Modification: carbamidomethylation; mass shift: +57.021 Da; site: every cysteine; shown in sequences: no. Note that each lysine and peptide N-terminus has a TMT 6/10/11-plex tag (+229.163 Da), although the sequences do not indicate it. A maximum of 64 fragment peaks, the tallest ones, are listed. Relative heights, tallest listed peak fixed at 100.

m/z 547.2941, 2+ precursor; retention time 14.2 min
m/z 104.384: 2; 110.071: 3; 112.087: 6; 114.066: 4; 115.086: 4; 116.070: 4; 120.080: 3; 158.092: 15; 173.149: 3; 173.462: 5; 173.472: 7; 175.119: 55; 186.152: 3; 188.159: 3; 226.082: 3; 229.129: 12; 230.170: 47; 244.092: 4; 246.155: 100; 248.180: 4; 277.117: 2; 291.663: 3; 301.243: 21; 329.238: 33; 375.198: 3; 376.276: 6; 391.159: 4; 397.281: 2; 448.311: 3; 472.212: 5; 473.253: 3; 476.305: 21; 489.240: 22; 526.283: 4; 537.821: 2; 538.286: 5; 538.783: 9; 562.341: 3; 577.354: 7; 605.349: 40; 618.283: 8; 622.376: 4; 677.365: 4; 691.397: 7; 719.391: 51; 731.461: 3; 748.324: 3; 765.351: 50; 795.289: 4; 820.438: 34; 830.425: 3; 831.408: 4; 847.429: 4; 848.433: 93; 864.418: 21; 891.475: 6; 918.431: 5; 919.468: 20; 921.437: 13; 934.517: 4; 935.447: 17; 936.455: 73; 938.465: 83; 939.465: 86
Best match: VFENEAR 0.99
Modified residues: only the fixed ones; Formula: C45[13C]4H77N12[15N]O15; Monoisotopic mass: 1092.5767 Da; Mass error: -2.8 ppm; Intensity explained: 65%; Bonds covered: 6 of 6; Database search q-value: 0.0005; Species: Chaetomium thermophilum; Measured neutral mass: 1092.574 Da; Order not fixed by the main ion series: none
Peaks accounted for:
112.087: immonium R-17
120.080: immonium F
158.092: y1-17
175.119: y1
226.082: int. EN-18
229.129: y2-17
230.170: whole tag
244.092: int. EN
246.155: y2
277.117: int. FE
301.243: a1
329.238: b1
375.198: y3
391.159: int. FEN
448.311: a2
472.212: y4-17
476.305: b2
489.240: y4
538.286: precursor-18^2+
538.783: precursor-17^2+
577.354: a3
605.349: b3
618.283: y5
691.397: a4
719.391: b4
748.324: y6-17
765.351: y6
820.438: a5
830.425: b5-18
831.408: b5-17
848.433: b5
891.475: a6
919.468: b6

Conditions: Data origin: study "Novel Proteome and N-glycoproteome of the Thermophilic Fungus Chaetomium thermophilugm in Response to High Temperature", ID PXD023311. This sample is of Thermochaetoides thermophila origin. Recorded for this sample: strain: CGMCC 3.17990; material: mycelium; medium: CCM medium; time: 3 days growth; temperature: 30, 50 and 55 °C mixed in one TMT set; fraction: 7. The digest was prepared with trypsin. MS instrument: Q Exactive Plus | fragmentation: HCD.